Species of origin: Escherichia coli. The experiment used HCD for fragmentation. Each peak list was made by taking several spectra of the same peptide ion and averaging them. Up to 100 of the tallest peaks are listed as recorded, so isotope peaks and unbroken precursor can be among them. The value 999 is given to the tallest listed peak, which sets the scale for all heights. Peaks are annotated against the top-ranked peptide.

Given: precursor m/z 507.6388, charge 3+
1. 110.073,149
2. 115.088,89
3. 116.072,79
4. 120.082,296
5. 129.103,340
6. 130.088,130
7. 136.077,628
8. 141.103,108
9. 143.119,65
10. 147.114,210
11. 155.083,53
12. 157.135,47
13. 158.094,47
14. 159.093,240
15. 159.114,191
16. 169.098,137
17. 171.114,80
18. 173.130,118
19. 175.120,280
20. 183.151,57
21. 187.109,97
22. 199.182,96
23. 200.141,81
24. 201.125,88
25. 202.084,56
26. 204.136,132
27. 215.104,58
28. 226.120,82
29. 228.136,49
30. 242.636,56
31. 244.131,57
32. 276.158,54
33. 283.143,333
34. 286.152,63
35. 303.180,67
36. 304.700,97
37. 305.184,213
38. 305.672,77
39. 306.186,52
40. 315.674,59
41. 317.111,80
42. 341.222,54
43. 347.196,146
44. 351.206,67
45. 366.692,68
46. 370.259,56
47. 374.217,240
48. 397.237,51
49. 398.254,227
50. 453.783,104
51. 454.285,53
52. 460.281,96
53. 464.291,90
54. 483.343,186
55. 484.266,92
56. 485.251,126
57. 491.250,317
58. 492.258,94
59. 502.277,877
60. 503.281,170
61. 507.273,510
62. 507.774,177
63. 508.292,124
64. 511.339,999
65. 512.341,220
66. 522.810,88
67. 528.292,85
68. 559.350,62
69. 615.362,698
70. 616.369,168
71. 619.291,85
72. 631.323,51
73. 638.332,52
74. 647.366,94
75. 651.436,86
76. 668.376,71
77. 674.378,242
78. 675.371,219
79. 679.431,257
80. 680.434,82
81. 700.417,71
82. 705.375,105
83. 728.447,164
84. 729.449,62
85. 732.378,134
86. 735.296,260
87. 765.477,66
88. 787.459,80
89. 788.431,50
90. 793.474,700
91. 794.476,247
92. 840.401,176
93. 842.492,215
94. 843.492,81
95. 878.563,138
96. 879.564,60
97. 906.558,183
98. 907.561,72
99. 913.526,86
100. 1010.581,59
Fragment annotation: y1 at 175.120, y2 at 303.180, y3 at 374.217, y4 at 502.277, y5 at 615.362, y6 at 728.447, y7 at 842.492, y8 at 913.526, y9 at 1010.581, b4 at 398.254, b5 at 511.339, b6++ at 304.700, b7 at 679.431, b8 at 793.474, b8++ at 397.237, b9 at 906.558, b9++ at 453.783, y1-NH3 at 158.094, y2-NH3 at 286.152, y4-H2O at 484.266, y4-NH3 at 485.251, a4 at 370.259, a5 at 483.343, a7 at 651.436, a8 at 765.477, a9 at 878.563, internal-PA-CO at 141.103, internal-AV-CO at 143.119, internal-PA at 169.098, internal-AV at 171.114, internal-NL-CO at 200.141, internal-NL at 228.136, internal-PAN at 283.143, internal-NLI at 341.222, b9++ 13C at 454.285, y4 13C at 503.281, b5 13C at 512.341, y5 13C at 616.369, b7 13C at 680.434, y6 13C at 729.449, b8 13C at 794.476, y7 13C at 843.492, a9 13C at 879.564, b9 13C at 907.561
Putative peptide: RAAVLPANLIQAQR
Estimated probability: 0.99
Modified residues: none
Molecular formula: C66H117N23O18
Intensity explained: 53%
Protein match: 6-phosphogluconate dehydrogenase, decarboxylating (gnd, P00350)
Location: 432-445
Order not fixed by the main ion series: R1-V4